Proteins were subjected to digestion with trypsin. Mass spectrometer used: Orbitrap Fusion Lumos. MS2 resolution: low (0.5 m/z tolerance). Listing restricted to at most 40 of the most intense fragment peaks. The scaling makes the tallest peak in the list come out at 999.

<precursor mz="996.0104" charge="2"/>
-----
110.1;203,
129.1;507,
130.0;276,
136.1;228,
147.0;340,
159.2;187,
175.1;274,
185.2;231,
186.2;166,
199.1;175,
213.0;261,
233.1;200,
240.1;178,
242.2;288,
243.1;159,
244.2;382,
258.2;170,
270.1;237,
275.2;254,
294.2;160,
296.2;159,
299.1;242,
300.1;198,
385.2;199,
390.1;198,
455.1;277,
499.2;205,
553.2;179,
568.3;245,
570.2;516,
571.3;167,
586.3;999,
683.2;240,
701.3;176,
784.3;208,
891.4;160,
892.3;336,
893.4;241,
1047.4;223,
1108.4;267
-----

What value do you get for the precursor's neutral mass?
The value is 1990.006 Da, the product of (m/z − 1.00728) and 2.

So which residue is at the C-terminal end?
Lysine, written K.

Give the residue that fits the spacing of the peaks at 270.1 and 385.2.
Gap of 115.1 observed, consistent with residue mass 115.0 for aspartate (D).

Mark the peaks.
129.1 is y1-H2O, 136.1 is imm Y, 147.0 is y1, 213.0 is b2, 242.2 is a3, 258.2 is y2-NH3, 270.1 is b3, 275.2 is y2, 385.2 is b4, 499.2 is b5, 553.2 is b6-NH3, 568.3 is y5-H2O, 570.2 is b6, 571.3 is b6 13C, 586.3 is y5, 683.2 is b7, 701.3 is y6, 784.3 is b8

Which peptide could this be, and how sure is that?
DPGDNALTVIMYDPTIKK, probability 99%